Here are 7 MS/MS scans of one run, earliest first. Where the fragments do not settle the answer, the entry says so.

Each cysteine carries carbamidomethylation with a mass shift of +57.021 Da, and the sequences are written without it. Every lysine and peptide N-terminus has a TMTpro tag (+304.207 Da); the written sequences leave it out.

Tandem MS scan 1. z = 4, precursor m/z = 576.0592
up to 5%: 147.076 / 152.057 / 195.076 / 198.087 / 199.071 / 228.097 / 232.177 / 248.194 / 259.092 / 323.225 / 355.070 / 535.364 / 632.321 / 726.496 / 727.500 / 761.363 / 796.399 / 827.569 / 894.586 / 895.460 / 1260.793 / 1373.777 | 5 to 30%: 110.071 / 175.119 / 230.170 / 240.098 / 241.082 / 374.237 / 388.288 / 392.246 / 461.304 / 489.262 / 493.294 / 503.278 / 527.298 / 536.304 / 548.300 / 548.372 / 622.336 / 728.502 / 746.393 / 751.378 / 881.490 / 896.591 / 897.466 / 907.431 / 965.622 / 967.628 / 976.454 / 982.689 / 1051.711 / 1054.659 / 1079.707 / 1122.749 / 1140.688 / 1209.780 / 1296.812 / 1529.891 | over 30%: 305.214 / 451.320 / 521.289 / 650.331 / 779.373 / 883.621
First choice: SEEEQSSAS[+79.9663]VKK
Match confidence: 55%
Could also be: SEEEQSS[+79.9663]ASVKK (prob. 30%); SEEEQS[+79.9663]SASVKK (prob. 10%)
Peak identities (best match):
b3: 650.331
b2: 521.289
b4: 779.373
y1: 451.320
y2: 883.621
tag ion: 305.214
b1: 392.246
y5-H3PO4: 1122.749
y7-H3PO4: 1296.812
y6-H3PO4: 1209.780
a3: 622.336
y4-H3PO4: 1051.711
a4: 751.378
EE-H2O internal: 241.082
b5: 907.431
y3: 982.689
a2: 493.294
b6-H2O: 976.454
b2-H2O: 503.278
b3-H2O: 632.321
EE internal: 259.092
b4-H2O: 761.363

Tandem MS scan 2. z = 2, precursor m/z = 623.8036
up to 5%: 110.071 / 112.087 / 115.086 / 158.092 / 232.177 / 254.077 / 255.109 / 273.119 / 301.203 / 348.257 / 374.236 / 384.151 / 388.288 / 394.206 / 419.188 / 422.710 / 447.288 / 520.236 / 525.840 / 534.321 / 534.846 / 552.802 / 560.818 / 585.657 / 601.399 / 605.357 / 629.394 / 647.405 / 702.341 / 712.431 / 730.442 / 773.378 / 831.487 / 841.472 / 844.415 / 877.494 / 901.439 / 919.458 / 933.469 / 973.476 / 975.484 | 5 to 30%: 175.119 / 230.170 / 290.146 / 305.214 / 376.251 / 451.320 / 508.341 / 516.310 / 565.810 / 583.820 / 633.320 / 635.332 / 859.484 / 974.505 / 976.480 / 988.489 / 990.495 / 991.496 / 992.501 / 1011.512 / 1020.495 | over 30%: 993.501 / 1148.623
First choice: AAS[+79.9663]LTEDR
Match confidence: 98%
Modified residues: phosphorylation on S3
Peak identities:
y1: 175.119
y2: 290.146
b7-H3PO4: 974.505
tag ion: 305.214
b1: 376.251
b3-H3PO4: 516.310
b6-H3PO4: 859.484
y5: 633.320
b4-H3PO4: 629.394
b2: 447.288
y7-H3PO4: 773.378
b5-H3PO4: 730.442
y2-NH3: 273.119
y4: 520.236
a1: 348.257
y1-NH3: 158.092
y6-H3PO4: 702.341
y3: 419.188
imm. R-NH3: 112.087

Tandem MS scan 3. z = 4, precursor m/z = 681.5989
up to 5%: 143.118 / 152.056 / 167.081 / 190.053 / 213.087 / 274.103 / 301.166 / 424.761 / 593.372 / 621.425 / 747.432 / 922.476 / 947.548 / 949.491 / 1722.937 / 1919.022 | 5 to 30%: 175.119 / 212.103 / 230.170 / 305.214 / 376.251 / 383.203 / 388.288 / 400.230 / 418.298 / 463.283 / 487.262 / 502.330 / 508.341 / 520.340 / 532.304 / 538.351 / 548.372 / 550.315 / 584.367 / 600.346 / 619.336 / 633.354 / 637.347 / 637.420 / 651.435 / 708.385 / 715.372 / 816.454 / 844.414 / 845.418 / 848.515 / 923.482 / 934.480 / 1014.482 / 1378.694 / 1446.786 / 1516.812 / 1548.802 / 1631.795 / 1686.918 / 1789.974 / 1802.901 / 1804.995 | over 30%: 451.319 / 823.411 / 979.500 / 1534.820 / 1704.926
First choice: ASSSADVGISKS[+79.9663]TEDLSPQR
Match confidence: 55%
Could also be: ASSSADVGISKST[+79.9663]EDLSPQR (prob. 40%)
Peak identities (best match):
b6: 823.411
b8: 979.500
y5: 600.346
y4: 487.262
b4-H2O: 619.336
b4: 637.347
y10-H3PO4: 1446.786
y6: 715.372
y3: 400.230
tag ion: 305.214
y9-H3PO4: 1014.482
b5: 708.385
b3: 550.315
b1: 376.251
b2: 463.283
y11: 1631.795
SK internal: 520.340
y3-NH3: 383.203
b3-H2O: 532.304
y1: 175.119
SK-H2O internal: 502.330
y7: 844.414
b7: 922.476
SAD internal: 274.103

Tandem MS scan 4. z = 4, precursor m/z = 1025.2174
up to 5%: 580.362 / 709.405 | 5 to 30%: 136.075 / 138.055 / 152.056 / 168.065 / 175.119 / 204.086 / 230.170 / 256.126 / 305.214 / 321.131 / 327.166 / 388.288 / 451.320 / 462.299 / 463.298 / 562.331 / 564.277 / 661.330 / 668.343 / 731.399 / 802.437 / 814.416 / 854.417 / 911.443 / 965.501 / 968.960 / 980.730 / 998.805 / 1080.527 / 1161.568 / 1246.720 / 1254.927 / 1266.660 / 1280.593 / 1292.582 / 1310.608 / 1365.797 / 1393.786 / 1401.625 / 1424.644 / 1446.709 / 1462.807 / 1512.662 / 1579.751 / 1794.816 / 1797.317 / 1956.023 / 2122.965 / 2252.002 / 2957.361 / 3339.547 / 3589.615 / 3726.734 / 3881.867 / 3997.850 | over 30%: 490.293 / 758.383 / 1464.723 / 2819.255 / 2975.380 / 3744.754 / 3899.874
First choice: GQPGSAYDGTGQPSAAYLSM[+15.9949]SQGAVANANST[+79.9663]PPPYER
Match confidence: 30%
Could also be: GQPGSAYDGTGQPSAAYLSM[+15.9949]SQGAVANANS[+79.9663]TPPPYER (prob. 20%); GQPGSAYDGTGQPSAAY[+79.9663]LSM[+15.9949]SQGAVANANSTPPPYER (prob. 20%); GQPGSAYDGT[+79.9663]GQPSAAYLSM[+15.9949]SQGAVANANSTPPPYER (prob. 5%)
Peak identities (best match):
y6: 758.383
b2: 490.293
b6: 802.437
tag ion: 305.214
b5: 731.399
imm. Y: 136.075
b7: 965.501
y5: 661.330
b8: 1080.527
y1: 175.119
b32-H3PO4: 3339.547
y4: 564.277
PSAA internal: 327.166
a2: 462.299

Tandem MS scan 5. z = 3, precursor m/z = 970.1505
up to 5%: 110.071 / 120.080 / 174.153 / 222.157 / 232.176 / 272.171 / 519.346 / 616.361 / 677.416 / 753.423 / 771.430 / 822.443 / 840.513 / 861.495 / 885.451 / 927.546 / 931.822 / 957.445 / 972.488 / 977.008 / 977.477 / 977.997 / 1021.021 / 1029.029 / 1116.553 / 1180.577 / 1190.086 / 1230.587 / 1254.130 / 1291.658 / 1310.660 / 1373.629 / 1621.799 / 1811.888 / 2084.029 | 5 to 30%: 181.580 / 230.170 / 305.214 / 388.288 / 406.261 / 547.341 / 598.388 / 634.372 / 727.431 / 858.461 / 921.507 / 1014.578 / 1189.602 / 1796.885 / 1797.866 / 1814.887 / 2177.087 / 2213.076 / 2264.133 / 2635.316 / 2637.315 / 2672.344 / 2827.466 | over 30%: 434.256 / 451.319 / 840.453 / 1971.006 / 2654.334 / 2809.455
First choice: ELSHSPPRENS[+79.9663]FESSLEFK
Match confidence: 90%
Modified residues: phosphorylation on S11
Peak identities:
b5-H2O: 840.453
b1: 434.256
y1: 451.319
b3: 634.372
y2: 598.388
b2: 547.341
tag ion: 305.214
b17-H3PO4: 2213.076
y3: 727.431
y6: 1014.578
b13-H3PO4: 1796.885
a1: 406.261
b5: 858.461
y16-H3PO4: 2177.087
y17-H3PO4: 2264.133
b4: 771.430
b16-H3PO4: 2084.029
b3-H2O: 616.361
imm. H: 110.071
a2: 519.346
imm. F: 120.080
y4: 840.513
y5: 927.546
b4-H2O: 753.423
b18-H3PO4++: 1180.577
y14-H3PO4++: 977.008

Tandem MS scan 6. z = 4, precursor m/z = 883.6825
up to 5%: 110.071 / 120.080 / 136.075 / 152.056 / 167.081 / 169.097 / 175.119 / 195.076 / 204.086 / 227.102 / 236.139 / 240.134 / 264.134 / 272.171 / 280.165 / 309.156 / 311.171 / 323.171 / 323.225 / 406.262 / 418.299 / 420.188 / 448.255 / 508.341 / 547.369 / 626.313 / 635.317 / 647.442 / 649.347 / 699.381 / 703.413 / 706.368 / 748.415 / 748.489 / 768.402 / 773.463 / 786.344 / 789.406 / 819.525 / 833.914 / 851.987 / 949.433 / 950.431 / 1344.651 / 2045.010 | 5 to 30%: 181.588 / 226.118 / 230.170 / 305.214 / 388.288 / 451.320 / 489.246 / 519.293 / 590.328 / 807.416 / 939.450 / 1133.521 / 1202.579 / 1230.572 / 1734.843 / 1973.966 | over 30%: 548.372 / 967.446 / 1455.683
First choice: TENGTCPS[+79.9663]PPQPLS[+79.9663]PAAALGSGSAATVPK
Match confidence: 60%
Could also be: TENGTCPS[+79.9663]PPQPLSPAAALGS[+79.9663]GSAATVPK (prob. 15%); TENGTCPS[+79.9663]PPQPLSPAAALGSGS[+79.9663]AATVPK (prob. 15%)
Peak identities (best match):
y2: 548.372
b6: 967.446
b11-H3PO4: 1455.683
y1: 451.320
b8-H3PO4: 1133.521
b5: 807.416
tag ion: 305.214
a6: 939.450
b9-H3PO4: 1230.572
PQ internal: 226.118
y4: 748.489
y3: 647.442
b3: 649.347
PPQ internal: 323.171
b4: 706.368
PAAA internal: 311.171
PA internal: 169.097
b6-H2O: 949.433
b1: 406.262
b5-H2O: 789.406
PAA internal: 240.134
y5: 819.525

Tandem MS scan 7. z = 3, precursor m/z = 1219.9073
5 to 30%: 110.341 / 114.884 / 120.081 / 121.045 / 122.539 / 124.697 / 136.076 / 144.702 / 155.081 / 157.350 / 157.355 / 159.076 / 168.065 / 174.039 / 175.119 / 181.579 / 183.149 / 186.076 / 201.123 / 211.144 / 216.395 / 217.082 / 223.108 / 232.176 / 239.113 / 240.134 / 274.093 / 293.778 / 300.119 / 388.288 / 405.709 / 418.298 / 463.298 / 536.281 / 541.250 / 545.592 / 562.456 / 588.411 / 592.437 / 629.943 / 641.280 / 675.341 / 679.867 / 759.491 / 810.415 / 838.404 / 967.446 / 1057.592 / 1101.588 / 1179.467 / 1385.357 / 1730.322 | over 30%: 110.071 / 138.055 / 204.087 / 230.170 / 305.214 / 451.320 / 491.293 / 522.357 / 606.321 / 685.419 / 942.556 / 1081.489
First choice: WDS[+79.9663]YENMSADGEVLHTQGPVDGSLYAK
Match confidence: 90%
Modified residues: phosphorylation on S3
Peak identities:
y1: 451.320
y6: 942.556
tag ion: 305.214
imm. H: 110.071
b2: 606.321
y2: 522.357
y3: 685.419
b1: 491.293
b6-H3PO4: 1081.489
b3-H3PO4: 675.341
b5-H3PO4: 967.446
imm. Y: 136.076
a1: 463.298
SA internal: 159.076
HT internal: 239.113
b6: 1179.467
b4-H3PO4: 838.404
y7: 1057.592
SL internal: 201.123
GP internal: 155.081

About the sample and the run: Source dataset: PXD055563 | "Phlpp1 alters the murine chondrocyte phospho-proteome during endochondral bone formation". The analysed material came from Mus musculus. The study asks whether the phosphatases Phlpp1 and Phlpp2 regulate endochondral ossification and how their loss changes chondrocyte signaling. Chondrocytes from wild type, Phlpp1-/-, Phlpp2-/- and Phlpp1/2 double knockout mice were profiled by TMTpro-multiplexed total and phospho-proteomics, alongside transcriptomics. Conditions of this sample: material: chondrocytes; extract: phosphopeptide enriched (Fe-NTA); fraction: 05. Proteolytic enzyme: trypsin. Measured on Orbitrap Fusion Lumos.